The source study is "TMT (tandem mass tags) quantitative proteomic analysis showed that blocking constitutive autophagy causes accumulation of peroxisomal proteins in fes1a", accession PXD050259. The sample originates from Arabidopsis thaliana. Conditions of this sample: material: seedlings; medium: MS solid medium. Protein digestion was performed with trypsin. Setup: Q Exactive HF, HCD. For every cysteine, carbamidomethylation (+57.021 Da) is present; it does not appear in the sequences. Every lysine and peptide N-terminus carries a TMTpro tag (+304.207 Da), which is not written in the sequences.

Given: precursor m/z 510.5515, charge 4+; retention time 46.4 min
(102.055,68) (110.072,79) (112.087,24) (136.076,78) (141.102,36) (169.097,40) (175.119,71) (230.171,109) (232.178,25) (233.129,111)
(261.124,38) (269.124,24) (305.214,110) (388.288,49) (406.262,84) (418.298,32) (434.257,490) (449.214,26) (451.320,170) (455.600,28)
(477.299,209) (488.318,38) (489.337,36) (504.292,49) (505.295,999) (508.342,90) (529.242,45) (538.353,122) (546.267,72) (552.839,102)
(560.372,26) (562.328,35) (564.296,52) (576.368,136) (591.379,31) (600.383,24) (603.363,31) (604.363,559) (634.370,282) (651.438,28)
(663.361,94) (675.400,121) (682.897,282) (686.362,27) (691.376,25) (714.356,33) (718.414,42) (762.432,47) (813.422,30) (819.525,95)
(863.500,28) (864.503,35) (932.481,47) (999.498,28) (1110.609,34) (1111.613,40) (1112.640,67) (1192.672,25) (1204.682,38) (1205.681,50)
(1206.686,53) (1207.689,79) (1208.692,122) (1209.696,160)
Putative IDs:
#1 EAVAPYERPALSK 0.99
Mods: only the fixed ones; Calculated monoisotopic mass: 2038.1708 Da; Precursor mass error: +3.0 ppm; Explained intensity: 71%; Backbone bonds with an ion: 11 of 12; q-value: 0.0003; Precursor neutral mass: 2038.177 Da
Ion assignments: 102.055 is immonium E, 112.087 is immonium R-NH3, 136.076 is immonium Y, 141.102 is AP-CO internal, 169.097 is AP internal, 233.129 is PY-CO internal, 261.124 is PY internal, 305.214 is whole tag, 406.262 is a1, 434.257 is b1, 449.214 is YER internal, 451.320 is y1, 455.600 is y9(3+), 477.299 is a2, 488.318 is y6(2+), 505.295 is b2, 538.353 is y2, 546.267 is PYER internal, 552.839 is y7(2+), 576.368 is a3, 604.363 is b3, 634.370 is y8(2+), 651.438 is y3, 675.400 is b4, 682.897 is y9(2+), 686.362 is b10-NH3(2+), 714.356 is PYERPA internal, 718.414 is y10(2+), 819.525 is y5